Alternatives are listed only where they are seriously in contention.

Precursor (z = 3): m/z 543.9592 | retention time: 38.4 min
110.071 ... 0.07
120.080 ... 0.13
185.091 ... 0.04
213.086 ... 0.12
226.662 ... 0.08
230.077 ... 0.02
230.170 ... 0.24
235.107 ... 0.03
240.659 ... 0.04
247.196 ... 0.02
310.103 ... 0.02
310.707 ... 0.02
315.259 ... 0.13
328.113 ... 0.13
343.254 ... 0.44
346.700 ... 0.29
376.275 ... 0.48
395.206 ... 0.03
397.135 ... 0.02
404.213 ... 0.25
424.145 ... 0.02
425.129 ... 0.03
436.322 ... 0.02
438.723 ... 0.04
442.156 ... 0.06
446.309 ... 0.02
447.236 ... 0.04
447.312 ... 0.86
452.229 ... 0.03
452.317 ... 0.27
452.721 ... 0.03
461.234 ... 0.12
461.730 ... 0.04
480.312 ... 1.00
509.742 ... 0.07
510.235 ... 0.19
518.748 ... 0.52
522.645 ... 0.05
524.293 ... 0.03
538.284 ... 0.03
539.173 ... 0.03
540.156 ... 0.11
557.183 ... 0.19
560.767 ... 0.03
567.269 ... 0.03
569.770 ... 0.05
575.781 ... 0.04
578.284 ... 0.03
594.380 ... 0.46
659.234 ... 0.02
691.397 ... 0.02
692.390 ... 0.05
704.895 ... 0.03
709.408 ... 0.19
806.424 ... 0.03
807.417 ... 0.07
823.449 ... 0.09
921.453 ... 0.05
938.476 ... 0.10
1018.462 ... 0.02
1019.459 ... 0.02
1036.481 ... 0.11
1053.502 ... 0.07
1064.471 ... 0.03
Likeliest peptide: (tmt)-LHPDDNDFAK(tmt) - 99%
Mods: a TMT 6/10/11-plex tag on the N-terminus and a TMT 6/10/11-plex tag on K10 | Chemical formula: C67[13C]8H114N16[15N]2O22 | Precursor mass error: -0.4 ppm | Explained intensity: 89% | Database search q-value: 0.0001 | From protein: Lipocalin/cytosolic fatty-acid binding domain-containing protein (LOC109496317, A0ABI7VUI2) | Location: 157-166 | Species: Felis catus | Precursor neutral mass: 1628.856 Da | Order not shown by the fragments: none
Peak assignments: [(110.071, "imm H"), (120.080, "imm F"), (185.091, "internal PD-CO"), (213.086, "internal PD"), (230.077, "internal DN"), (230.170, "whole tag"), (240.659, "b2++"), (315.259, "a1"), (328.113, "internal PDD"), (343.254, "b1"), (346.700, "b4++"), (376.275, "y1"), (395.206, "b5-H2O++"), (404.213, "b5++"), (442.156, "internal PDDN"), (447.312, "y2"), (452.229, "b6-H2O++"), (452.317, "a2"), (452.721, "b6-NH3++"), (461.234, "b6++"), (480.312, "b2"), (509.742, "b7-H2O++"), (510.235, "b7-NH3++"), (518.748, "b7++"), (538.284, "parent-NH3+++"), (557.183, "internal PDDND"), (567.269, "y8-NH3++"), (575.781, "y8++"), (594.380, "y3"), (691.397, "y4-H2O"), (692.390, "b4"), (709.408, "y4"), (806.424, "y5-NH3"), (807.417, "b5"), (823.449, "y5"), (921.453, "b6"), (938.476, "y6"), (1019.459, "b7-NH3"), (1036.481, "b7"), (1053.502, "y7")]

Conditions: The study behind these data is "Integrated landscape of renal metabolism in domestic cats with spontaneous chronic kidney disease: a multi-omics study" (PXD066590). Source species: Felis catus. Sample conditions: material: kidney medulla. Protease used: trypsin. Data acquired on Orbitrap Fusion Lumos.